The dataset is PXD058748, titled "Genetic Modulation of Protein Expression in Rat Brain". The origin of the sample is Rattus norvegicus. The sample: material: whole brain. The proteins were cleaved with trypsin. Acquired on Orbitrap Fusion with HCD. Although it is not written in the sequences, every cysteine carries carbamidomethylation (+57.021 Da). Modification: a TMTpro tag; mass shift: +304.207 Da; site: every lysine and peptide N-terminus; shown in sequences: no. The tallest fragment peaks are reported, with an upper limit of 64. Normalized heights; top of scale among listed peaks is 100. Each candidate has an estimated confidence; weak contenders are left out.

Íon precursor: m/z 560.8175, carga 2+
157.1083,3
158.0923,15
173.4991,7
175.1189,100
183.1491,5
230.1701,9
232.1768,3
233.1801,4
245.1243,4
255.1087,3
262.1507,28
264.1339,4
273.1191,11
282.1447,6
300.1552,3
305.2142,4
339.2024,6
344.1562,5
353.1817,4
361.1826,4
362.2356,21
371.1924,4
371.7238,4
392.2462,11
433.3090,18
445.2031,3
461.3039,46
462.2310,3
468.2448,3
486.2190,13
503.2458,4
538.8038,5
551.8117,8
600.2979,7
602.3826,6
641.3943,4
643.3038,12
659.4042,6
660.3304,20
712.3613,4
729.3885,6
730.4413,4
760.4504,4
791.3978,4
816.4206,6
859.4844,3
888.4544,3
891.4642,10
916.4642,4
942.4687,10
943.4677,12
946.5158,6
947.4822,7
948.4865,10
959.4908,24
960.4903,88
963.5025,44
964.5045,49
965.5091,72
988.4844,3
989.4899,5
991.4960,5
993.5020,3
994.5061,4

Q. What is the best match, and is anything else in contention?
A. GVPTTADR (near certain, 99%)

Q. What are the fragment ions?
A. y1-H2O 157.1083; y1-NH3 158.0923; y1 175.1189; y2-NH3 273.1191; y5++ 282.1447; int(PTT) 300.1552; intact tag 305.2142; y3-NH3 344.1562; y3 361.1826; b1 362.2356; int(PTTA) 371.1924; a2 433.3090; y4-NH3 445.2031; b2 461.3039; y4 462.2310; int(PTTAD) 486.2190; prec-H2O++ 551.8117; b4-H2O 641.3943; y6-NH3 643.3038; b4 659.4042; y6 660.3304; b5 760.4504; b7 946.5158

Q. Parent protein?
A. Sodium-dependent serotonin transporter (Slc6a4, P31652), residues 30 to 37.

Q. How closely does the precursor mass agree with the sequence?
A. Expected m/z 560.8177; deviation -0.4 ppm.

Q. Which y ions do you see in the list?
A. y1, y3, y4, y5 and y6.

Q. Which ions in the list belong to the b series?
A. b1, b2, b4, b5 and b7.